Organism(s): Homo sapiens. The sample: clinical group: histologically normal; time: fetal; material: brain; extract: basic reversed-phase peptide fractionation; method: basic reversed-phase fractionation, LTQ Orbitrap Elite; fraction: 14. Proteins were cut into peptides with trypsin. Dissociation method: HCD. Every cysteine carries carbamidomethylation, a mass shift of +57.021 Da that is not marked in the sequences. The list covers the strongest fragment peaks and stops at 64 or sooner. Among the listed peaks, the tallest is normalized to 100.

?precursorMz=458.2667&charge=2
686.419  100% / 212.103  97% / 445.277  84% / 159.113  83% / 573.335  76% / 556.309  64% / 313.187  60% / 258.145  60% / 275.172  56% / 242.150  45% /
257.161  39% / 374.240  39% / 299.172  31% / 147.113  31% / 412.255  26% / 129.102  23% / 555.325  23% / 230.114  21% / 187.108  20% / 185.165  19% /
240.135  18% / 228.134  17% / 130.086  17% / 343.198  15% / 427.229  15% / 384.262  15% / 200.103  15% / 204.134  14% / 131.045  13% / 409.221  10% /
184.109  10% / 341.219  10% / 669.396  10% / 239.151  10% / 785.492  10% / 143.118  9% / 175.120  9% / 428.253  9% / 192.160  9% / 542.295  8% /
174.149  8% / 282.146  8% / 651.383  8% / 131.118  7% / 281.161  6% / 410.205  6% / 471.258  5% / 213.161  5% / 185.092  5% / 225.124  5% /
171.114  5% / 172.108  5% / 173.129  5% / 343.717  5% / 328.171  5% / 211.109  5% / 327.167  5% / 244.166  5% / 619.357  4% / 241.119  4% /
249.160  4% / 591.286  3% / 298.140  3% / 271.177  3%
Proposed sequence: [Carbamyl]-SVLQAVQK (fair); alternatively [Carbamyl]-SVIQAVQK (speculative)
Leucine and isoleucine cannot be told apart here.
Precursor neutral mass: 914.519 Da
Fragment matches (first sequence): {"686.419": "y6", "212.103": "b2-H2O", "445.277": "y4", "573.335": "y5", "556.309": "y5-NH3", "313.187": "internal-LQA", "258.145": "y2-NH3", "275.172": "y2", "242.150": "internal-LQ", "257.161": "y2-H2O", "374.240": "y3", "299.172": "internal-QAV", "147.113": "y1", "412.255": "internal-VLQA", "129.102": "y1-H2O", "230.114": "b2", "185.165": "internal-VL-CO", "228.134": "internal-VQ", "130.086": "y1-NH3", "343.198": "b3", "427.229": "internal-QAVQ", "200.103": "internal-QA", "131.045": "b1", "341.219": "internal-VLQ", "669.396": "y6-NH3", "785.492": "y7", "143.118": "internal-AV-CO", "428.253": "y4-NH3", "542.295": "b5", "471.258": "b4", "213.161": "internal-VL", "171.114": "internal-AV", "172.108": "internal-QA-CO", "343.717": "y6++"}